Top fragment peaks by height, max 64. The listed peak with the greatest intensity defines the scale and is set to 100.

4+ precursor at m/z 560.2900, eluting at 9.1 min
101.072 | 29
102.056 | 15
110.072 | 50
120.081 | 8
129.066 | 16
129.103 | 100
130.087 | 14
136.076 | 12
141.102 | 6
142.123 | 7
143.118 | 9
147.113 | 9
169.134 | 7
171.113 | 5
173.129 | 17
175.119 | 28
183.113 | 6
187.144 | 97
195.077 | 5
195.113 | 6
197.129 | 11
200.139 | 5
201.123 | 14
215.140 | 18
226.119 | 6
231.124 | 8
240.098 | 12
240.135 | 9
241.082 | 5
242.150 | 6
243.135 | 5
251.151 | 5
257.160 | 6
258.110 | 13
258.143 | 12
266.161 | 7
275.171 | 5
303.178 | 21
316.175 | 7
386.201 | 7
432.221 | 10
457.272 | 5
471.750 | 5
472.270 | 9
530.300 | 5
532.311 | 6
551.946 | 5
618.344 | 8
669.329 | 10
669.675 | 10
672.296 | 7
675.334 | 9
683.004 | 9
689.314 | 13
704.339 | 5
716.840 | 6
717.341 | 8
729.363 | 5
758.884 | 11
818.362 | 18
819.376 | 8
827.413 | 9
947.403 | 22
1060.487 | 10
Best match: TIEQIHKEAKIEEQEEQR
ID confidence: 99%
Competing matches: none in contention
Modifications: none | Theoretical neutral mass: 2237.1288 Da | Precursor mass error: +0.9 ppm | Explained intensity: 54% | Bonds covered: 10 of 17 | Taxon: Homo sapiens | Residues whose order the peaks leave open: T1-I2, E3-I5, K7-K10, Q14-E15
Assignments: 175.119 = y1, 303.178 = y2, 432.221 = y3, 689.314 = y5, 818.362 = y6, 947.403 = y7, 1060.487 = y8, 758.884 = y12++, 827.413 = y13++, 551.946 = y13+++, 675.334 = y16+++, 215.140 = b2, 672.296 = y5-NH3, 197.129 = b2-H2O, 187.144 = a2, 200.139 = internal-AK, 240.098 = internal-EQ-H2O, 240.135 = internal-KE-H2O, 242.150 = internal-QI, 243.135 = internal-IE, 251.151 = internal-IH, 258.110 = internal-EQ, 258.143 = internal-KE, 266.161 = internal-HK, 101.072 = immonium Q, 102.056 = immonium E, 110.072 = immonium H

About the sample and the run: Origin (species): Homo sapiens. Experimental condition: material: primary fibroblasts; treatment: untreated control; extract: cytoplasmic fraction; method: LC-MS/MS data-dependent, Q Exactive, label-free. Digestion protease: trypsin. Frag. method: HCD.